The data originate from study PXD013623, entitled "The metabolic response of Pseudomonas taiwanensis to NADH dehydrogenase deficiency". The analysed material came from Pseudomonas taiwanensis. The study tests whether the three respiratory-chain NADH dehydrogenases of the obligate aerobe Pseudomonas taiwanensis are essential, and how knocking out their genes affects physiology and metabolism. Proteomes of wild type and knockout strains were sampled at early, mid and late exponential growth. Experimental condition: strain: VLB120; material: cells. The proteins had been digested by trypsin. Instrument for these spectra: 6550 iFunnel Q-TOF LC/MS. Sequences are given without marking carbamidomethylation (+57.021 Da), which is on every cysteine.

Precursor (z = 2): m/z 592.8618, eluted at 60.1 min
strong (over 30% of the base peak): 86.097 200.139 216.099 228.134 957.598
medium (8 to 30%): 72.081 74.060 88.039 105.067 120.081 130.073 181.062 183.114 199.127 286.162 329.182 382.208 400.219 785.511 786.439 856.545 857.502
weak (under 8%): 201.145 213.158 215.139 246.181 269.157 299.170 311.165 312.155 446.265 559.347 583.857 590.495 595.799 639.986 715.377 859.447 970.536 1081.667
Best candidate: NITAILIEGLK
Reliability: 0.99
Error: -7.2 ppm | Bonds covered: 5 of 10 | Organism: Pseudomonas taiwanensis | Neutral mass: 1183.709 Da | Residues whose order the peaks leave open: N1-I2, E8-K11
Fragment ions: 200.139 is a2, 86.097 is immonium L/I, 228.134 is b2, 957.598 is y9, 329.182 is b3, 856.545 is y8, 785.511 is y7, 74.060 is immonium T, 400.219 is b4, 382.208 is b4-H2O, 583.857 is prec-H2O^2, 312.155 is b3-NH3, 559.347 is y5, 215.139 is internal-IT, 446.265 is y4